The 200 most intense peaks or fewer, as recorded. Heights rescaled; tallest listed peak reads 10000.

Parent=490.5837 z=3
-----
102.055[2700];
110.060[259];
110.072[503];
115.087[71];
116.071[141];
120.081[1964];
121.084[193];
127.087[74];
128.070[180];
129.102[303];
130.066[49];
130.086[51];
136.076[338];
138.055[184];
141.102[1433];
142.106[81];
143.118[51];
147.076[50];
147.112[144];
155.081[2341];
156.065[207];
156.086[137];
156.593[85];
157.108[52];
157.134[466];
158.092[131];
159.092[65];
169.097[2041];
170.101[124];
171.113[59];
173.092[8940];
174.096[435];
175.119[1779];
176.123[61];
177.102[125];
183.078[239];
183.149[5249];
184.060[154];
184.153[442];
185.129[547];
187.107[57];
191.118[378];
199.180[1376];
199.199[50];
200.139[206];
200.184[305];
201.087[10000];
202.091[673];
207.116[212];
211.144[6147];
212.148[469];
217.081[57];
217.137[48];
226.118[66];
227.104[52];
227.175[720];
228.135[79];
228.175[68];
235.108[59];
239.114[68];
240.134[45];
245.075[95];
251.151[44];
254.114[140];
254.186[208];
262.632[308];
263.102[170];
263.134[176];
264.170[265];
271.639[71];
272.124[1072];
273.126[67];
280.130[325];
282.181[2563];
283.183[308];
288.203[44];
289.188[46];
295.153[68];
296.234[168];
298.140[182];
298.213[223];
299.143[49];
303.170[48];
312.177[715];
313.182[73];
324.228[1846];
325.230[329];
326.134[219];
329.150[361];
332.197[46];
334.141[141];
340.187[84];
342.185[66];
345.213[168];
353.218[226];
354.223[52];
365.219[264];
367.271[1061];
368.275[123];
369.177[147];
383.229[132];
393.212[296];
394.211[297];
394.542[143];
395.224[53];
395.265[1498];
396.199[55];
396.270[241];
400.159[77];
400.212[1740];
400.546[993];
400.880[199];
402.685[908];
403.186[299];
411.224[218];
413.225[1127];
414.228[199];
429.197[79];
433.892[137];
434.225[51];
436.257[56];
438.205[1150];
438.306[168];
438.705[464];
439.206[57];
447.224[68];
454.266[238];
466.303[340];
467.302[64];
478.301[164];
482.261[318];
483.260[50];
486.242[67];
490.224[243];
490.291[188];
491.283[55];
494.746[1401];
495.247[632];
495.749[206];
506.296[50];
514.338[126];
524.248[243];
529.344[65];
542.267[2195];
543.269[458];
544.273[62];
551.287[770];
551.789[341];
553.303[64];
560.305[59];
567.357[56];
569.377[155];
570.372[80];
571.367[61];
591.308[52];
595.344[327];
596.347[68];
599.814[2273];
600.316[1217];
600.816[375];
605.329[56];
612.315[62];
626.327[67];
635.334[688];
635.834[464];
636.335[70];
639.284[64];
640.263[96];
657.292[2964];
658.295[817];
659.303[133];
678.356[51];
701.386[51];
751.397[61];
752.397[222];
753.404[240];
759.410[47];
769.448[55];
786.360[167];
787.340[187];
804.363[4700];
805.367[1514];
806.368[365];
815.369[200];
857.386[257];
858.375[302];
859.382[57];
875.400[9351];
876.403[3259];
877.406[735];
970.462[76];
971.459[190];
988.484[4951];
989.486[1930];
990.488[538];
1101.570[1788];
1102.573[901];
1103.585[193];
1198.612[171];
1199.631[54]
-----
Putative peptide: AEAPLIAFDETHR
Posterior probability: 99%
Other contenders: none
Chemical formula: C65H100N18O21
Intensity explained: 89%
Bonds covered: 11 of 12
Protein: Adenosine 5'-phosphosulfate reductase (cysH, A0ABX6EL04)
Observed mass: 1468.729 Da
Residues the ladder does not order: A1-E2
Labelled peaks:
Imm-E	102.055
Imm-H	110.072
Imm-F	120.081
Imm-F isotope	121.084
AP-CO internal	141.102
AP-CO internal isotope	142.106
y2²⁺	156.593
y1-H2O	157.108
IA-CO internal	157.134
y1-NH3	158.092
AP internal	169.097
AP internal isotope	170.101
a2	173.092
a2 isotope	174.096
y1	175.119
y1 isotope	176.123
b2-H2O	183.078
PL-CO internal	183.149
PL-CO internal isotope	184.153
IA internal	185.129
LI-CO internal	199.180
LI-CO internal isotope	200.184
b2	201.087
b2 isotope	202.091
y3²⁺	207.116
PL internal	211.144
PL internal isotope	212.148
DE-CO internal	217.081
LI internal	227.175
FD-CO internal	235.108
TH internal	239.114
DE internal	245.075
b3-H2O	254.114
y4-H2O²⁺	262.632
FD internal	263.102
y4-H2O²⁺ isotope	263.134
y4²⁺	271.639
b3	272.124
b3 isotope	273.126
EAP-H2O internal	280.130
APL internal	282.181
APL internal isotope	283.183
y2-NH3	295.153
EAP internal	298.140
LIA internal	298.213
EAP internal isotope	299.143
y2	312.177
y2 isotope	313.182
PLI internal	324.228
PLI internal isotope	325.230
y5²⁺	329.150
IAF internal	332.197
AFD internal	334.141
b4	369.177
APLI internal	395.265
y3-NH3	396.199
APLI internal isotope	396.270
y10³⁺	400.212
y10³⁺ isotope	400.546
y10³⁺ 2nd isotope	400.880
y6²⁺	402.685
y6²⁺ isotope	403.186
EAPL internal	411.224
y3	413.225
y3 isotope	414.228
y7-H2O²⁺	429.197
y7²⁺	438.205
y7²⁺ isotope	438.705
y7²⁺ 2nd isotope	439.206
IAFD internal	447.224
a5	454.266
b5	482.261
y8²⁺	494.746
y8²⁺ isotope	495.247
y8²⁺ 2nd isotope	495.749
y4	542.267
y4 isotope	543.269
y4 2nd isotope	544.273
y9²⁺	551.287
y9²⁺ isotope	551.789
b6	595.344
b6 isotope	596.347
y10²⁺	599.814
y10²⁺ isotope	600.316
y10²⁺ 2nd isotope	600.816
y11-H2O²⁺	626.327
y11²⁺	635.334
y11²⁺ isotope	635.834
y11²⁺ 2nd isotope	636.335
y5-H2O	639.284
y5-NH3	640.263
y5	657.292
y5 isotope	658.295
y5 2nd isotope	659.303
y6-H2O	786.360
y6-NH3	787.340
y6	804.363
y6 isotope	805.367
y6 2nd isotope	806.368
y7-H2O	857.386
y7-NH3	858.375
y7-NH3 isotope	859.382
y7	875.400
y7 isotope	876.403
y7 2nd isotope	877.406
y8-NH3	971.459
y8	988.484
y8 isotope	989.486
y8 2nd isotope	990.488
y9	1101.570
y9 isotope	1102.573
y9 2nd isotope	1103.585
y10	1198.612

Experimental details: The sample material stems from Methylocystis hydrogenophila. The digestion used trypsin. Mass spectrometer used: Q Exactive.